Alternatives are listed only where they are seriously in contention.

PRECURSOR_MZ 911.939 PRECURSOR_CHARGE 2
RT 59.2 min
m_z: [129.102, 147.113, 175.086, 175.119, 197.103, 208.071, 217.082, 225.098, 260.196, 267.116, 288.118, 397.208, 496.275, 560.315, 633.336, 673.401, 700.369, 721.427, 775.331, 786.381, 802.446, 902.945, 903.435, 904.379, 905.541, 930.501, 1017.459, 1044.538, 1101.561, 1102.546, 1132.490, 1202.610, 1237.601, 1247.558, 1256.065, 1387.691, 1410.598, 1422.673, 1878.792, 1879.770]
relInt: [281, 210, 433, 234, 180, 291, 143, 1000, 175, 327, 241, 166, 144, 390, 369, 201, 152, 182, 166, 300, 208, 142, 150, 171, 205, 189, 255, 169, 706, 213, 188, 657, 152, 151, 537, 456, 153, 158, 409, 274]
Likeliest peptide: MYEGQDGHALYQGLIK - high
Mods: none | Formula: C81H123N21O25S | Theoretical neutral mass: 1821.8720 Da | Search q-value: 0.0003 | Protein match: DUF4960 domain-containing protein (PBR_2402, D8DUK9) | Location: 306-321 | Neutral mass: 1821.863 Da
Fragment ions:
mz,ion
129.102,y1-H2O
147.113,y1
260.196,y2
267.116,a2
700.369,y13++
721.427,y6
903.435,parent-NH3++
905.541,y8

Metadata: Sampled organism(s): Segatella baroniae B14. The sample: strain: B14; material: cells; medium: M2-B. Protein digestion was performed with trypsin. The instrument in this experiment was Q Exactive HF; ions were fragmented by HCD.